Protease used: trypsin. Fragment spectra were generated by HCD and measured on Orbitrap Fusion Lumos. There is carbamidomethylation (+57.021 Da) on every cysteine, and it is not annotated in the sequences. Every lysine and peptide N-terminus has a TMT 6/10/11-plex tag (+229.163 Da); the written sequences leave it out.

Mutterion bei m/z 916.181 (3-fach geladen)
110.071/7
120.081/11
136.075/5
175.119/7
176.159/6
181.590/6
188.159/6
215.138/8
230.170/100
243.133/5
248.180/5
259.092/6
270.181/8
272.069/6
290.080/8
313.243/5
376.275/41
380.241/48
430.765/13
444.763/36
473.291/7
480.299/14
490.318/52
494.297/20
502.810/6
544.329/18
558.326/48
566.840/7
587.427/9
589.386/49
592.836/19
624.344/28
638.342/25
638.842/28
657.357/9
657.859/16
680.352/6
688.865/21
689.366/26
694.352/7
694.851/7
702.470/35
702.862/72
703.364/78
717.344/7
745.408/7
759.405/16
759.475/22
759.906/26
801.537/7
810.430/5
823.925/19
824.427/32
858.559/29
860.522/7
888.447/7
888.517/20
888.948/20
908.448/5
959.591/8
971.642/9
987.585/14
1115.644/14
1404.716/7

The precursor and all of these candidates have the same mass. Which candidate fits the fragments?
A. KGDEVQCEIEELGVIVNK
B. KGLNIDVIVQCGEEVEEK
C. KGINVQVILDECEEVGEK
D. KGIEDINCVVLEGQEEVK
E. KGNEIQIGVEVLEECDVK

A
b and y ions matched: 22 for A, 3 for B, 3 for C, 3 for D and 2 for E.

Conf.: firm, 99%
Peaks accounted for: 230.170 cleaved tag, 703.364 b8++ isotope, 702.862 b8++, 490.318 y2+, 589.386 y3+, 558.326 b6++, 380.241 b3++, 376.275 y1+, 444.763 b4++, 702.470 y4+, 824.427 b10++ isotope, 858.559 y6+, 638.842 b7++ isotope, 759.906 b9++ isotope, 638.342 b7++, 759.475 b3+, 494.297 b5++, 888.517 b4+, 823.925 b10++, 759.405 b9++, 987.585 b5+, 1115.644 b6+, 587.427 b1+, 971.642 y7+, 215.138 int(EI-CO), 290.080 int(CE), 270.181 int(LGV), 959.591 a5+, 473.291 y2-NH3+, 694.851 b8-NH3++ isotope, 860.522 a4+, 694.352 b8-NH3++, 801.537 y5+, 888.447 b11++, 1404.716 b8+, 259.092 int(EE), 272.069 int(CE-H2O), 243.133 int(EI)